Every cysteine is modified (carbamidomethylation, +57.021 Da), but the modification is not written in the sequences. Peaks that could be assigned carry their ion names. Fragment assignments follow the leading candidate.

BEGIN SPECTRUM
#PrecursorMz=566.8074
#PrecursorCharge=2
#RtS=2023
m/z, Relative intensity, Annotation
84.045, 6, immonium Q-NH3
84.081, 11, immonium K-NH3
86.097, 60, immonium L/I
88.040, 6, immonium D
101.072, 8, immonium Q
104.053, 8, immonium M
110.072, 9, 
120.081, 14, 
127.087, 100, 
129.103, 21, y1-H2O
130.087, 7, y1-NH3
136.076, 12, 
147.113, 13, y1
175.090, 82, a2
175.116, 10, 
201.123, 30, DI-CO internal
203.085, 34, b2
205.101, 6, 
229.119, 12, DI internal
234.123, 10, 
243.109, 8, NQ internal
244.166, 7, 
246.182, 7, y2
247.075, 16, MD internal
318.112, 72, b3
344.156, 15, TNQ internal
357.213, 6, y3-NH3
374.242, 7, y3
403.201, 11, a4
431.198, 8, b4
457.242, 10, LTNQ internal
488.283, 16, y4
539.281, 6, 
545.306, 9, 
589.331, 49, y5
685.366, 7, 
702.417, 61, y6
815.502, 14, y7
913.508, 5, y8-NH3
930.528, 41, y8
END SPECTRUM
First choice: AMDILTNQVK (prob. 0.99)
Modified residues: none
Calculated mass: 1131.5958 Da
Bonds covered: 8 of 9

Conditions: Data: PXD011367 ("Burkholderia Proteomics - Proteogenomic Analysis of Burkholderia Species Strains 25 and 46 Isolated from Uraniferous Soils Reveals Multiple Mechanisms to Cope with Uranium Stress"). Species: Burkholderia sp. H5.7(2011). Sample details: strain: SRS-46; genome: SAMN08567954; material: cells; treatment: untreated (no uranium); dose: 0 µM uranium; time: 1 day; medium: 4 M medium with 0.04% yeast extract. The protease used was trypsin. Acquisition was done on Q Exactive.